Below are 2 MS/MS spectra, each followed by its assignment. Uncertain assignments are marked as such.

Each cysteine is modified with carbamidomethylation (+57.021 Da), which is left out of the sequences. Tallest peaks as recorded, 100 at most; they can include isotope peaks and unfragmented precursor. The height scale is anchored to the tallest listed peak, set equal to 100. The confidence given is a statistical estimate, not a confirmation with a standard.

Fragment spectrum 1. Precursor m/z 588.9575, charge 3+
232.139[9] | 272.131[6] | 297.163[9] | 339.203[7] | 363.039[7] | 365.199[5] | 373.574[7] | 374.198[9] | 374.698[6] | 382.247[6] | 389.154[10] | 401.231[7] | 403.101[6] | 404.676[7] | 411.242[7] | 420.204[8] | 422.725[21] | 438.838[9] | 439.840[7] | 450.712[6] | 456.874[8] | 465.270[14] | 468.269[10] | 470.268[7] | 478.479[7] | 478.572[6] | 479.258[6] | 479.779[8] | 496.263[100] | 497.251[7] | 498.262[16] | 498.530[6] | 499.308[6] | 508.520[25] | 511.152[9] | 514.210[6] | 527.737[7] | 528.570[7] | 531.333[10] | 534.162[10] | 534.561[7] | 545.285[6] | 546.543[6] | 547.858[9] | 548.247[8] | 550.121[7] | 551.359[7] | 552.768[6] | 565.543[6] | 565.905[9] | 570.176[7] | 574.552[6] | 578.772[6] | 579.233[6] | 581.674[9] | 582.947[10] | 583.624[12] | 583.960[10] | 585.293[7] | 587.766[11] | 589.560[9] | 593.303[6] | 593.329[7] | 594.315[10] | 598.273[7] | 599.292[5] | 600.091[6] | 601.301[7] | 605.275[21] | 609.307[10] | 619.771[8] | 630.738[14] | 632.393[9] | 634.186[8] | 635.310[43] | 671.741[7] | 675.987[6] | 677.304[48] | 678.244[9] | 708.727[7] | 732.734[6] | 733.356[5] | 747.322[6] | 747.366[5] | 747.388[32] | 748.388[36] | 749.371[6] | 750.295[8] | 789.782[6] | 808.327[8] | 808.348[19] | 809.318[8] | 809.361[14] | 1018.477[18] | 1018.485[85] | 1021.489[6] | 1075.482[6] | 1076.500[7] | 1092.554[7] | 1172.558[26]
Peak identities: 232.139 -> y2, 420.204 -> y4, 677.304 -> y6, 808.348 -> y7, 404.676 -> y7 2+, 1018.477 -> y9, 1172.558 -> y11, 635.310 -> y12 2+, 496.263 -> b6, 297.163 -> b7 2+, 747.388 -> b9, 374.198 -> b9 2+, 422.725 -> b10 2+, 479.258 -> b11 2+, 609.307 -> b13 2+, 272.131 -> y3-NH3, 365.199 -> b4-NH3, 470.268 -> b11-H2O 2+, 468.269 -> a6, 582.947 -> precursor-H2O 3+, 374.698 -> b9 2+ isotope
Best candidate: R[Methyl]GGPGGPPGPLMEQMGGR (prob. 85%)
Precursor mass error: -3.0 ppm

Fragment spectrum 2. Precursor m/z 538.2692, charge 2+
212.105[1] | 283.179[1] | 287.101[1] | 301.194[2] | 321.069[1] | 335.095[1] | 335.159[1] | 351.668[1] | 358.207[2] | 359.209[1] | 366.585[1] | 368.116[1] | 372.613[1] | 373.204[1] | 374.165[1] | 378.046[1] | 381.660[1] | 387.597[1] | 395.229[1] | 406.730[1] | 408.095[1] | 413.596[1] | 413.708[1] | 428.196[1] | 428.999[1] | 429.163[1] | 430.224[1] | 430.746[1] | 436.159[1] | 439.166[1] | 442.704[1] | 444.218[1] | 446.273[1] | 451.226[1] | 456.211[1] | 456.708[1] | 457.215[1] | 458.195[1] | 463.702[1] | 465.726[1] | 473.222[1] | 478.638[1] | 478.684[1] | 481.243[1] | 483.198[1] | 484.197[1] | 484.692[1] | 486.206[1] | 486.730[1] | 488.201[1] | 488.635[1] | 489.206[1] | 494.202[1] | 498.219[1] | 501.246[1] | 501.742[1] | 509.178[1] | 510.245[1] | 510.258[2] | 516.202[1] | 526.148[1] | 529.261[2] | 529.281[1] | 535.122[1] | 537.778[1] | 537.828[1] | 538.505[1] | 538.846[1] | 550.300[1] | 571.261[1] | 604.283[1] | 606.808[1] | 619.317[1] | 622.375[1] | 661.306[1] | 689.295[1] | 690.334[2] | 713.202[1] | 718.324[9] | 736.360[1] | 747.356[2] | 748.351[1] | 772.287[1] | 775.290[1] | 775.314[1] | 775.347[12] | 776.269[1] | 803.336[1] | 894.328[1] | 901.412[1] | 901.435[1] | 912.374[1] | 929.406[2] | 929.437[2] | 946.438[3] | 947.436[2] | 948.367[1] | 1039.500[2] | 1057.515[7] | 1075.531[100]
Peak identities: 358.207 -> y4, 619.317 -> y7, 395.229 -> y8 2+, 481.243 -> y10 2+, 287.101 -> b4, 457.215 -> b5, 571.261 -> b7, 718.324 -> b8, 775.347 -> b9, 929.437 -> b11, 444.218 -> y9-NH3 2+, 501.246 -> y11-NH3 2+, 428.196 -> b10-NH3 2+, 456.211 -> b11-H2O 2+, 456.708 -> b11-NH3 2+, 690.334 -> a8, 747.356 -> a9, 529.261 -> precursor-H2O 2+, 1075.531 -> precursor, 359.209 -> y4 isotope
Best candidate: GGGDR[Methyl]GGFGPGK (prob. 35%)

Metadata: Sample species: Mus musculus. RIME immunoprecipitation, on-filter (FASP) digestion with trypsin, nanoUHPLC C18 column 75 um x 25 cm, 200 nl/min, timsTOF Pro PASEF acquisition. The protease used was trypsin. The spectra were recorded on timsTOF Pro.